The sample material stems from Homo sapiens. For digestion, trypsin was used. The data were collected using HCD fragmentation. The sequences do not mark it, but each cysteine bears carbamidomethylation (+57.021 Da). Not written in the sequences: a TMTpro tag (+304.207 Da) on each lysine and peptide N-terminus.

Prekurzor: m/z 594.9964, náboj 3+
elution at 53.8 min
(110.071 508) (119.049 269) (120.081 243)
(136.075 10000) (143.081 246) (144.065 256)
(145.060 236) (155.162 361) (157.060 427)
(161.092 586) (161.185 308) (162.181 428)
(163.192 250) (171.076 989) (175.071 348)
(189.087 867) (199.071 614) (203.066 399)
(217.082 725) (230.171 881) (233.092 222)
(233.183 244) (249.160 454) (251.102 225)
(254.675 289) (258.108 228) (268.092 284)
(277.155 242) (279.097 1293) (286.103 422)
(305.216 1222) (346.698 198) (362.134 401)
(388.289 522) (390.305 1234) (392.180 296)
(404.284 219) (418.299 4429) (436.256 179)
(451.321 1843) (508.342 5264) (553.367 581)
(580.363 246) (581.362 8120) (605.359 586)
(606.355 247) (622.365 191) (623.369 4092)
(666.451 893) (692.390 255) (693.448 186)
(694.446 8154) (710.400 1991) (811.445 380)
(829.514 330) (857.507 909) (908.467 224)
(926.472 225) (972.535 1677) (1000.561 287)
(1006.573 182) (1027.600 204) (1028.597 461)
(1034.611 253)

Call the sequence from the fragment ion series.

Precursor m/z 594.9964 at 3+ works out to 1781.967 Da neutral mass.

y ladder as read from the C-terminus, with water plus a proton (19.018) as the base:
y1 451.321: +432.303 = K(+304.21)
y2 508.342: +57.021 = G
y3 623.369: +115.027 = tentatively D
y4 710.400: +87.031 = S
y5 811.445: +101.045 = T
y6 926.472: +115.027 = D
MH+ exceeds the last y ion by 856.50, corresponding to residues left unassigned

From a start of one proton (1.007), the b ions read from the N-terminal end:
b1 418.299: +417.292 = L/I with the terminal +304.21
b2 581.362: +163.063 = Y
b3 694.446: +113.084 = L/I
b4 857.507: +163.061 = Y
b5 972.535: +115.028 = D

What the steps support is LYLYDTS[115.027 Da]GK; they leave the rest open. Leu and Ile weigh the same, so both are written L.

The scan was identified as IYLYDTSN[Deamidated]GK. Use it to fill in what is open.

N[Deamidated] accounts for the 115.027 gap (calc. 115.027).
Its calculated mass is 1781.970 Da, and the precursor gives 1781.967.

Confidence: 99%
Peaks accounted for: 451.321 y1, 508.342 y2, 254.675 y2^2, 623.369 y3, 710.400 y4, 811.445 y5, 926.472 y6, 418.299 b1, 581.362 b2, 694.446 b3, 857.507 b4, 972.535 b5, 605.359 y3-H2O, 692.390 y4-H2O, 346.698 y4-H2O^2, 908.467 y6-H2O, 390.305 a1, 553.367 a2, 666.451 a3, 829.514 a4, 161.092 internal TS-CO, 171.076 internal TS-H2O, 175.071 internal SN[Deamidated]-CO, 189.087 internal TS, 199.071 internal DT-H2O, 203.066 internal SN[Deamidated], 217.082 internal DT, 249.160 internal YL-CO, 251.102 internal YD-CO, 277.155 internal YL, 279.097 internal YD, 392.180 internal LYD, 136.075 immonium Y, 305.216 cleaved tag